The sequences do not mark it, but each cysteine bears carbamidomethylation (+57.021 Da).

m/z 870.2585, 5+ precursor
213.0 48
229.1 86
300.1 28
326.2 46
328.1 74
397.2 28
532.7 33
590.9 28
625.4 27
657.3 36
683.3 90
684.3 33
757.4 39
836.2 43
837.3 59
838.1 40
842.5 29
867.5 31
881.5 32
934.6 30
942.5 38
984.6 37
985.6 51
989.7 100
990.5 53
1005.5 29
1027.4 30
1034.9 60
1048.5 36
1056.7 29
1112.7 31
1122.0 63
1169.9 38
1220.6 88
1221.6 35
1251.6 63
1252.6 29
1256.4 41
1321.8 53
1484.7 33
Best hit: NNVVSVNKEPVAEPDIMATNGVVHVITN[+0.9840]VLQPPANRPQER
How sure: 0.30
Next best: NNVVSVNKEPVAEPDIMATNGVVHVITNVLQ[+0.9840]PPANRPQER (0.30); NNVVSVNKEPVAEPDIMATNGVVHVITNVLQPPAN[+0.9840]RPQER (0.10); NNVVSVNKEPVAEPDIMATN[+0.9840]GVVHVITNVLQPPANRPQER (0.05); none of these (0.25)
Fragment matches (first sequence): 229.1 b(2), 300.1 a(3), 328.1 b(3), 590.9 b(11)^2, 867.5 y(15)^2, 881.5 y(24)^3, 984.6 b(9), 985.6 y(17)^2, 1005.5 b(19)^2, 1056.7 y(29)^3, 1220.6 y(22)^2, 1251.6 b(12), 1252.6 b(12) isotope, 1256.4 y(23)^2, 1321.8 y(24)^2, 1484.7 y(27)^2

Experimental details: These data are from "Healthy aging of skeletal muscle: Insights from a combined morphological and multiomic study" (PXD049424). Source species: Homo sapiens. Conditions of this sample: material: skeletal muscle biopsy; clinical group: healthy (no neuromuscular disorder); extract: whole tissue protein lysate, tryptic digest. Peptides were produced with trypsin as the protease. Fragment spectra were generated by HCD and measured on Orbitrap Fusion Lumos. MS2 resolution: low (0.5 m/z tolerance).